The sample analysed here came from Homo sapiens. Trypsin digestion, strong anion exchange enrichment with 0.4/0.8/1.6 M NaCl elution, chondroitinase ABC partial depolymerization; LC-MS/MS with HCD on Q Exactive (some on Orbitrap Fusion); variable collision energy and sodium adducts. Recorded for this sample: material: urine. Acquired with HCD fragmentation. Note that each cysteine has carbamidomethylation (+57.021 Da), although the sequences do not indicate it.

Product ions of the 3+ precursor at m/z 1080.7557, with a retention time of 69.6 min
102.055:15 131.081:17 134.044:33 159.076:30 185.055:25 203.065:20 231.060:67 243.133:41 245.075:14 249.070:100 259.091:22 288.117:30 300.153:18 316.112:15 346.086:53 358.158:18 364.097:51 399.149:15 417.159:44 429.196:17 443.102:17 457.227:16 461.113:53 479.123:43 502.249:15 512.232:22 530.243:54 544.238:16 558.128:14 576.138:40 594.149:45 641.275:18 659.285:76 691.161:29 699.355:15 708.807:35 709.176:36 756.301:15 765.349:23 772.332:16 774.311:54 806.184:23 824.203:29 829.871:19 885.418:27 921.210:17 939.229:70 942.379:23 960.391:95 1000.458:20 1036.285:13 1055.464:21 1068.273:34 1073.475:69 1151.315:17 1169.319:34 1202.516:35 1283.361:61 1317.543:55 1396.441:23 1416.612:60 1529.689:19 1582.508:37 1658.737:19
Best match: SAEELEDWLEDVLEGEINTEDDDDDDDD
Est. probability: 0.99
PTMs: none
Chemical formula: C131H190N30O66
Theoretical neutral mass: 3239.2433 Da
Explained intensity: 87%
Bonds covered: 25 of 27
From protein: Calsequestrin-1 (CASQ1, P31415)
Measured neutral mass: 3239.245 Da
Residues whose order the peaks leave open: S1-A2, G15-E16
Peak labels: 102.06 -> immonium E | 131.08 -> a2 | 134.04 -> y1 | 159.08 -> b2 | 231.06 -> y2-H2O | 243.13 -> int EL | 245.08 -> int ED | 249.07 -> y2 | 259.09 -> int EE | 288.12 -> b3 | 300.15 -> int LEG | 316.11 -> int EGE | 346.09 -> y3-H2O | 358.16 -> int LED | 364.10 -> y3 | 399.15 -> b4-H2O | 417.16 -> b4 | 429.20 -> int LEGE | 457.23 -> int LEDV | 461.11 -> y4-H2O | 479.12 -> y4 | 502.25 -> a5 | 512.23 -> b5-H2O | 530.24 -> b5 | 544.24 -> int LEDW | 576.14 -> y5-H2O | 594.15 -> y5 | 641.28 -> b6-H2O | 659.29 -> b6 | 691.16 -> y6-H2O | 709.18 -> y6 | 756.30 -> b7-H2O | 774.31 -> b7 | 824.20 -> y7 | 921.21 -> y8-H2O | 939.23 -> y8 | 942.38 -> b8-H2O | 960.39 -> b8 | 1055.46 -> b9-H2O | 1068.27 -> y9 | 1073.48 -> b9 | 1151.32 -> y10-H2O | 1169.32 -> y10 | 1202.52 -> b10 | 1283.36 -> y11 | 1317.54 -> b11 | 1396.44 -> y12 | 1416.61 -> b12 | 1529.69 -> b13 | 1582.51 -> y14 | 1658.74 -> b14